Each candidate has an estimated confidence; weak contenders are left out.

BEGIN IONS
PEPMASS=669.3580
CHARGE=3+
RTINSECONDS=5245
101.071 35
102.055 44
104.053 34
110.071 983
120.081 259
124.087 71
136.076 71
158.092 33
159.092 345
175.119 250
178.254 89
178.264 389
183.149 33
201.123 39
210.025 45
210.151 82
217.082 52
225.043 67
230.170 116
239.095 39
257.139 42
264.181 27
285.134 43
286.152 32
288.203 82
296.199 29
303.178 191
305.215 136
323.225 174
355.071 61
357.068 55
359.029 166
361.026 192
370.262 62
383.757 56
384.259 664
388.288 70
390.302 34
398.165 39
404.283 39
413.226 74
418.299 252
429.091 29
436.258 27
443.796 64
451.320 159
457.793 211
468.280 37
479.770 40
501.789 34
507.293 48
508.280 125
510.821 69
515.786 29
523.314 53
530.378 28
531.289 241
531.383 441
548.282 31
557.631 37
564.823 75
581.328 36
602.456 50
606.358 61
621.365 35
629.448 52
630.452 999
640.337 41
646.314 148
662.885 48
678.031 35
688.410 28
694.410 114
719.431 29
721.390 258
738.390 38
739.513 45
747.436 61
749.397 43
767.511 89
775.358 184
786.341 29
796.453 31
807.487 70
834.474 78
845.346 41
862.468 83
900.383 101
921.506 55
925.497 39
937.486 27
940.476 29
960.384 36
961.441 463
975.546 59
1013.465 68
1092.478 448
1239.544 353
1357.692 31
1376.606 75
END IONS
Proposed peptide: (+304.21)-IIVHFMWEDVEQR
Confidence in the match: 99%
Mods: a TMTpro tag on the N-terminus; Calculated monoisotopic mass: 2005.0416 Da; Backbone bonds with an ion: 11 of 12; Protein match: Ubiquinol-cytochrome c reductase complex assembly factor 1 (Uqcc1, Q9CWU6); Species: Mus musculus; Order not fixed by the main ion series: V10-E11
Assignments:
630.45 → b3
110.07 → imm. H
384.26 → b4++
961.44 → y7
1092.48 → y8
531.38 → b2
1239.54 → y9
159.09 → imm. W
120.08 → imm. F
418.30 → b1
175.12 → y1
531.29 → y4
457.79 → b5++
303.18 → y2
775.36 → y6
646.31 → y5
305.22 → intact tag
767.51 → b4
1376.61 → y10
523.31 → b6++
602.46 → a3
739.51 → a4
102.06 → imm. E
285.13 → int(HF)
257.14 → y4-H2O++
738.39 → b9++
101.07 → imm. Q
104.05 → imm. M
390.30 → a1
158.09 → y1-NH3
286.15 → y2-NH3

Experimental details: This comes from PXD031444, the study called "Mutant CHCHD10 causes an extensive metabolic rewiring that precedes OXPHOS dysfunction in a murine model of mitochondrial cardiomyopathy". This sample is of Mus musculus origin. Recorded for this sample: material: heart. The enzyme used for digestion was trypsin. Instrument: Orbitrap Fusion Lumos; fragmentation: HCD.